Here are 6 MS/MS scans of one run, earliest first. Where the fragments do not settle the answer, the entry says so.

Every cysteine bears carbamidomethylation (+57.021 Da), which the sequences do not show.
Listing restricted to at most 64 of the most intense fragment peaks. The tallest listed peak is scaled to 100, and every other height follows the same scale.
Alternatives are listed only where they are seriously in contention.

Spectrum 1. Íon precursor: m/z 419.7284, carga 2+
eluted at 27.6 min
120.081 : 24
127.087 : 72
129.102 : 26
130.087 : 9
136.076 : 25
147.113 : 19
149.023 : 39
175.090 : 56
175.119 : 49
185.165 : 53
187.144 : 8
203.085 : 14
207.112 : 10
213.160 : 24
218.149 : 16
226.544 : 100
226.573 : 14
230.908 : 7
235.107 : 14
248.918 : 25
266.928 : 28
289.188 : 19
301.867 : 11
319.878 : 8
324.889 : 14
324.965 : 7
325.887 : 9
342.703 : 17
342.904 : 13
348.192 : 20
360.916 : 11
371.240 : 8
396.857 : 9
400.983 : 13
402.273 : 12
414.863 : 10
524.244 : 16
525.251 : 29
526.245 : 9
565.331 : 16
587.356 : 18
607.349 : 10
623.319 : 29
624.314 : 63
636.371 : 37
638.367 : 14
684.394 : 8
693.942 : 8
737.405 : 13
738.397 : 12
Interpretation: AMAYLAAK (confidence 99%)
Peak assignments: 147.113 y1 | 218.149 y2 | 289.188 y3 | 402.273 y4 | 565.331 y5 | 636.371 y6 | 203.085 b2 | 129.102 y1-H2O | 130.087 y1-NH3 | 175.090 a2 | 348.192 int. AYL | 136.076 immonium Y

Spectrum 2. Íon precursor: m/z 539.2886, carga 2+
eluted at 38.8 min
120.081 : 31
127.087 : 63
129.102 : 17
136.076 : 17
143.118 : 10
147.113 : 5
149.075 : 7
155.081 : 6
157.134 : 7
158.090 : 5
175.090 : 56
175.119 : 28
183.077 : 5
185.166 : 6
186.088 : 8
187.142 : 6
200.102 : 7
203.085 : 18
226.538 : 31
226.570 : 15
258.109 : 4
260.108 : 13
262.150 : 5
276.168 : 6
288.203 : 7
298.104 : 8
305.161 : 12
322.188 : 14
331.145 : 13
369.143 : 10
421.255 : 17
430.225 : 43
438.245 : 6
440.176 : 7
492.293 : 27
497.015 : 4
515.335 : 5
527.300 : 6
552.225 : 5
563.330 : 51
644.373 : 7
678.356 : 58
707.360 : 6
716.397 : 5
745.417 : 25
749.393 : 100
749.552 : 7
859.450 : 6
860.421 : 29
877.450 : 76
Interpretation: GGAFTEQVIR (confidence 90%)
Peak assignments: 175.119 y1 | 288.203 y2 | 515.335 y4 | 644.373 y5 | 745.417 y6 | 186.088 b3 | 158.090 a3 | 120.081 immonium F
Probable second peptide in the scan: AMQADAAVFR, charge 2, m/z 540.27; its peaks: 203.085 b2 | 322.188 y2 | 331.145 b3 | 421.255 y3 | 492.293 y4 | 563.330 y5 | 678.356 y6 | 749.393 y7 | 877.450 y8

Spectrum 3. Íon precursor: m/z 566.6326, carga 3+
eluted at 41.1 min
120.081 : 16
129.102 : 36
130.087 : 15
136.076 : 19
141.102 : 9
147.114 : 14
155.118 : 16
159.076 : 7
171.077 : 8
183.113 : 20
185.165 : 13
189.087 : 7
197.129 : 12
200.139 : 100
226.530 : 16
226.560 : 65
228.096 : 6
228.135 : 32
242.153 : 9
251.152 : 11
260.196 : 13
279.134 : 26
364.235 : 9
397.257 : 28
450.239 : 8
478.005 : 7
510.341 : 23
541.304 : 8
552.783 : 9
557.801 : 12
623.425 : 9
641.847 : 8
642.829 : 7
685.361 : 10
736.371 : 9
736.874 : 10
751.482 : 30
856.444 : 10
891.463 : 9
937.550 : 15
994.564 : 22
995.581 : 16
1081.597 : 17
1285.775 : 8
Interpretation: NLTSGGSSGGEGALIHLK (confidence 99%)
Peak assignments: 147.114 y1 | 260.196 y2 | 397.257 y3 | 510.341 y4 | 623.425 y5 | 751.482 y7 | 937.550 y9 | 994.564 y10 | 1081.597 y11 | 541.304 y11²⁺ | 641.847 y14²⁺ | 685.361 y15²⁺ | 228.135 b2 | 129.102 y1-H2O | 130.087 y1-NH3 | 200.139 a2 | 171.077 int. TS-H2O | 189.087 int. TS | 251.152 int. IH | 364.235 int. LIH

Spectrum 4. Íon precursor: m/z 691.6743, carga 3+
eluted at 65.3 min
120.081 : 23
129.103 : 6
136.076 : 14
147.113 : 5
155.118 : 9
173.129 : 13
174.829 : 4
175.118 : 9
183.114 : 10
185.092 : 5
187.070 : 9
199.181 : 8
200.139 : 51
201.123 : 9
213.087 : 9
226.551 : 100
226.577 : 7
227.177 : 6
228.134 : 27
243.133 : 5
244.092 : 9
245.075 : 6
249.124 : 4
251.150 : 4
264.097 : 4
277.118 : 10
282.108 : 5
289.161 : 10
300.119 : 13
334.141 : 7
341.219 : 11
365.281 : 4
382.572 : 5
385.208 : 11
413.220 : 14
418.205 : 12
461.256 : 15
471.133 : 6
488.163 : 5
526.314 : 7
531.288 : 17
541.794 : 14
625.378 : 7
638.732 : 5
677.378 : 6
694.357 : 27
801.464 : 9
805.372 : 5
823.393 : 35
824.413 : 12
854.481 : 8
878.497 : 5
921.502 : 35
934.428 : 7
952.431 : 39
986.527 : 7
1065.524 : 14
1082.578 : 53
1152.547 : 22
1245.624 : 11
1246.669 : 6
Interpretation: NLIDQDEYPMTQVIHTR (confidence 99%)
Peak assignments: 175.118 y1 | 413.220 y3 | 526.314 y4 | 625.378 y5 | 854.481 y7 | 1082.578 y9 | 541.794 y9²⁺ | 1245.624 y10 | 228.134 b2 | 341.219 b3 | 200.139 a2 | 488.163 int. DQDE | 136.076 immonium Y
Probable second peptide in the scan: ETSLEEYLENR, charge 2, m/z 691.83; its peaks: 289.161 y2 | 418.205 y3 | 531.288 y4 | 694.357 y5 | 823.393 y6 | 1065.524 y8 | 1152.547 y9

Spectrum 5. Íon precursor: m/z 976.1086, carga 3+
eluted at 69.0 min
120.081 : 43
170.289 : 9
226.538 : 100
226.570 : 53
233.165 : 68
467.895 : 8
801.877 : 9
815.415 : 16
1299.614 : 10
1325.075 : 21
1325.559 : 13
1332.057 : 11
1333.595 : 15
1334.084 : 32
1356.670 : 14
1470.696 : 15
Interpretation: FIGNYDVSEMHYNGPTGTQGYGYSIR (confidence 60%)
Peak assignments: 815.415 y7 | 1356.670 y13 | 1470.696 y14 | 1333.595 y24²⁺ | 1325.075 y24-NH3²⁺ | 233.165 a2 | 120.081 immonium F

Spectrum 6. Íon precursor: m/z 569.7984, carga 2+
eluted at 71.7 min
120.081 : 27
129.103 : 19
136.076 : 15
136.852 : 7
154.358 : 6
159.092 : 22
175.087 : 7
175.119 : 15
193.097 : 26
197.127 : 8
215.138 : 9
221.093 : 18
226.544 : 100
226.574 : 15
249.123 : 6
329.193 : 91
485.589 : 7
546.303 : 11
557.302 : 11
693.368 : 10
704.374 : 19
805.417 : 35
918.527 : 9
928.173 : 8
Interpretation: GYITFLDPGR (confidence 99%)
Peak assignments: 175.119 y1 | 329.193 y3 | 557.302 y5 | 704.374 y6 | 805.417 y7 | 221.093 b2 | 193.097 a2 | 197.127 int. IT-H2O | 215.138 int. IT | 249.123 int. TF | 120.081 immonium F | 136.076 immonium Y

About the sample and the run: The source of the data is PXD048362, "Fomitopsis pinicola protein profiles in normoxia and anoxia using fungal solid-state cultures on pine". Source organism: Fomitopsis pinicola. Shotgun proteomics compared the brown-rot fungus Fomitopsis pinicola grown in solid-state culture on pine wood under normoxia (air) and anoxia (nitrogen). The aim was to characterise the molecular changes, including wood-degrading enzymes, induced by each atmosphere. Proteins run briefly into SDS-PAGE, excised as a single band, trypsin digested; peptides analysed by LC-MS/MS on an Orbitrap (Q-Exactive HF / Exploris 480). The peptides result from digestion with trypsin. The instrument used was Orbitrap Exploris 480.